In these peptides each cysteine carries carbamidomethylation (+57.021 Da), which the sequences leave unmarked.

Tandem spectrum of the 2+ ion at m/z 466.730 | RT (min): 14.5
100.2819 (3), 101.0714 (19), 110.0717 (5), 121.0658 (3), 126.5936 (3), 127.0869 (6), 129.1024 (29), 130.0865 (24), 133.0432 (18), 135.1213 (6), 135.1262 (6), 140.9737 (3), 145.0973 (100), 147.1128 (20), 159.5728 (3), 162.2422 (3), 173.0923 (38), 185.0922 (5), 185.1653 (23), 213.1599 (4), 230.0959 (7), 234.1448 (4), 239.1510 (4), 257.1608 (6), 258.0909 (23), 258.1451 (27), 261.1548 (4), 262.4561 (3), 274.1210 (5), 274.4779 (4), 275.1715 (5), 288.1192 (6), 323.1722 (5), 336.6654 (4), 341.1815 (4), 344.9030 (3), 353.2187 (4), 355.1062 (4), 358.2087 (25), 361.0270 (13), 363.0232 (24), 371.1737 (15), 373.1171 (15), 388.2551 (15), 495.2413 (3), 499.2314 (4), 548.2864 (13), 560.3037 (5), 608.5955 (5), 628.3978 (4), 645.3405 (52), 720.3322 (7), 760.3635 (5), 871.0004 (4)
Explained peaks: 147.11 (y1 +K), 275.17 (y2 +Q), 388.26 (y3 +L), 548.29 (y4 +C), 645.34 (y5 +P), 323.17 (y5(2+)), 760.36 (y6 +D), 173.09 (b2 +TA), 288.12 (b3 +D), 129.10 (y1-18), 130.09 (y1-17), 257.16 (y2-18), 258.15 (y2-17), 145.10 (a2), 230.10 (int(PC-28)), 258.09 (int(PC)), 274.12 (int(CL)), 371.17 (int(PCL)), 373.12 (int(DPC)), 499.23 (int(PCLQ)), 101.07 (imm(Q)), 133.04 (imm(C(cam)))
Best hit: TADPCLQK - 0.99
Mods: only the fixed ones | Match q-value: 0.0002 | Species: Mus musculus | Order not shown by the fragments: T1-A2

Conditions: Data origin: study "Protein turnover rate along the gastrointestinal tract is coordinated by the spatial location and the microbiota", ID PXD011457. The specimen is from Mus musculus. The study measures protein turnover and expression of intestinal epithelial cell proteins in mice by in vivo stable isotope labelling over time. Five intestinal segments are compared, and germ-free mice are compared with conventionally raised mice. Digest: trypsin. MS/MS fragmentation: HCD.